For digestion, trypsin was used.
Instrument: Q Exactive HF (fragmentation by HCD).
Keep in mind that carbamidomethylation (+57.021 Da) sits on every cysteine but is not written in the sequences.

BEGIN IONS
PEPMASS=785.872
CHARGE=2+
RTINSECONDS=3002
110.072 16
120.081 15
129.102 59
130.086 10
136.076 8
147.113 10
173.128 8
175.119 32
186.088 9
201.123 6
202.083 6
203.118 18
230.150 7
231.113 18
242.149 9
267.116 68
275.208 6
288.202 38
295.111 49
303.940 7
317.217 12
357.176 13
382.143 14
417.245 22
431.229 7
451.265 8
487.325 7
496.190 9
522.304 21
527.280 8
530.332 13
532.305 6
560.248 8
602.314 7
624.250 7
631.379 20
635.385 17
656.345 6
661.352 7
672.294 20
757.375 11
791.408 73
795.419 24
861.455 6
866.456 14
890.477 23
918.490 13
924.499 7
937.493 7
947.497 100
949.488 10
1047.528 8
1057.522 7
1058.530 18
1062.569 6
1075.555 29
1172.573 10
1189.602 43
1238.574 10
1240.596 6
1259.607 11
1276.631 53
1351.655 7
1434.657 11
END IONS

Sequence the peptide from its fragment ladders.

The precursor's neutral mass is 1569.729 Da, given m/z 785.872 and charge 2+.

From a start of water plus a proton (19.018), the y ions read from the C-terminal end:
y1 175.119: +156.101 = R
y2 288.202: +113.083 = L/I
y3 417.245: +129.043 = E
y4 530.332: +113.087 = L/I
y5 631.379: +101.047 = T
y6 791.408: +160.029 = C(+57.02)
y7 890.477: +99.069 = V
y8 947.497: +57.020 = G
y9 1075.555: +128.058 = Q
y10 1189.602: +114.047 = N
y11 1276.631: +87.029 = S
Going from the last y ion to the whole peptide (MH+): 294.11 = maybe F + M(+15.99), or M + Y; order not shown

b ladder from the N-terminus, baseline proton = 1.007:
b2 295.111: +294.104 = maybe F + M(+15.99), or M + Y; order not shown
b3 382.143: +87.032 = S
b4 496.190: +114.047 = N
b5 624.250: +128.060 = Q

What the steps support is (294.104 Da)SNQGVCTLELR; they leave the rest open. L stands for leucine or isoleucine, which have the same mass.

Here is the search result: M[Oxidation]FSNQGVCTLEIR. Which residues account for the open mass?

- M[Oxidation]F: calculated 294.104, observed 294.104
The peptide's calculated mass is 1569.728 Da.

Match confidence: 99%
Peak annotations:
imm(F)	120.081
y1+	175.119
internal-QG	186.088
internal-SN	202.083
b2-CH4SO+	231.113
a2+	267.116
y2+	288.202
b2+	295.111
b3+	382.143
y3+	417.245
b4+	496.190
y4+	530.332
b5-CH4SO+	560.248
b5+	624.250
y5+	631.379
y6+	791.408
y7+	890.477
y8+	947.497
y9-NH3+	1058.530
y9+	1075.555
y10-NH3+	1172.573
y10+	1189.602
y11-NH3+	1259.607
y11+	1276.631